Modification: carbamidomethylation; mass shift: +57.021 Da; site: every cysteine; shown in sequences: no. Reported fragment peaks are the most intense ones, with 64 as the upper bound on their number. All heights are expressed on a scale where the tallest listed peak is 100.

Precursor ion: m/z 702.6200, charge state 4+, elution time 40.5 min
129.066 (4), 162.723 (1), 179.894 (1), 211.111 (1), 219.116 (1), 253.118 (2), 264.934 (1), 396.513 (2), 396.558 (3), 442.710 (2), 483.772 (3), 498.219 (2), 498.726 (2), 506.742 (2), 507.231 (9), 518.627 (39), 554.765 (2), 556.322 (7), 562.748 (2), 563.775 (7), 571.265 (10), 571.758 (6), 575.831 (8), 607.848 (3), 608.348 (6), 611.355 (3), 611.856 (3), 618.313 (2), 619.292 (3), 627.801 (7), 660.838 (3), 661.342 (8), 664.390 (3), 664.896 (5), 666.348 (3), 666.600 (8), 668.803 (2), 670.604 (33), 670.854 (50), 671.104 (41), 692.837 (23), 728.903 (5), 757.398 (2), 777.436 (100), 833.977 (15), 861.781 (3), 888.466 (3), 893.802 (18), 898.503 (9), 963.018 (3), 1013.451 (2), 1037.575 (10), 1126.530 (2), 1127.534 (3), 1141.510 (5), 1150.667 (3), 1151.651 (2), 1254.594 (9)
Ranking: {"GAPAKDQTNEELPEITEVPESIKRR": "highly likely"}
Modifications: none | Error: +1.7 ppm | Protein's organism: Homo sapiens | Residues the ladder does not order: G1-A2, P3-N9, T16-R25
Interpreted peaks: b2 (129.066), b10-NH3 2+ (498.219), b10 2+ (506.742), y13 3+ (518.627), y14 3+ (556.322), b11-NH3 2+ (562.748), b11 2+ (571.265), y10 2+ (607.848), b12-NH3 2+ (619.292), b12 2+ (627.801), y11 2+ (664.390), y11 2+ isotope (664.896), y23 4+ (670.604), y23 4+ isotope (670.854), y23 4+ 2nd isotope (671.104), y12 2+ (728.903), y13 2+ (777.436), y14 2+ (833.977), y23 3+ (893.802), y15 2+ (898.503), y16 2+ (963.018), b11 (1141.510), b12 (1254.594)

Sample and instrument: Sample origin: Homo sapiens. Fragmentation was done with HCD.